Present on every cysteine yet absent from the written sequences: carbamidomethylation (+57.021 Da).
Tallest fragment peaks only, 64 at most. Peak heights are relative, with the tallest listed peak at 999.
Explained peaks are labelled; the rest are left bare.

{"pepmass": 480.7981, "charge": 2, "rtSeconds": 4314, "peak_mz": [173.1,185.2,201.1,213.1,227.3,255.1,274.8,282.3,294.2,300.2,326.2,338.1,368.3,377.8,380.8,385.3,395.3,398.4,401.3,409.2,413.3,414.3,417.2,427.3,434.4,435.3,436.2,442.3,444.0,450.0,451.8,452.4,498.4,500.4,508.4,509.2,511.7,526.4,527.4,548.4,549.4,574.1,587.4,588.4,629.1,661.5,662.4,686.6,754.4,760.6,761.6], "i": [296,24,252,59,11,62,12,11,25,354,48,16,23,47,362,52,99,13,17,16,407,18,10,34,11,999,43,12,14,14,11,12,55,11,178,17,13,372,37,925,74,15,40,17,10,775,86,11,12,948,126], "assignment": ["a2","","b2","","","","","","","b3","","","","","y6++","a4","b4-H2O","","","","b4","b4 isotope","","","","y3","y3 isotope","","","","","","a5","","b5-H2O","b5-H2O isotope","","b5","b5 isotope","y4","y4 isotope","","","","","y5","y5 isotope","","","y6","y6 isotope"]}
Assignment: SIVLIPYR
Conf.: 99%
Modified residues: none
Calculated mass: 959.5804 Da
Precursor error: +1.3 ppm
Explained intensity: 91%
Bond coverage: 4 of 7
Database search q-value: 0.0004
Source protein: Protein p97 cilium adhesin (P97, Q601L9)
Precursor neutral mass: 959.582 Da

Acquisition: The study's record names Mesomycoplasma hyopneumoniae 232 and Mycoplasma feriruminatoris. The proteins were cleaved with trypsin. The instrument in this experiment was LTQ Orbitrap Velos; ions were fragmented by CID. Fragments were measured at unit resolution, so match them within 0.5 m/z.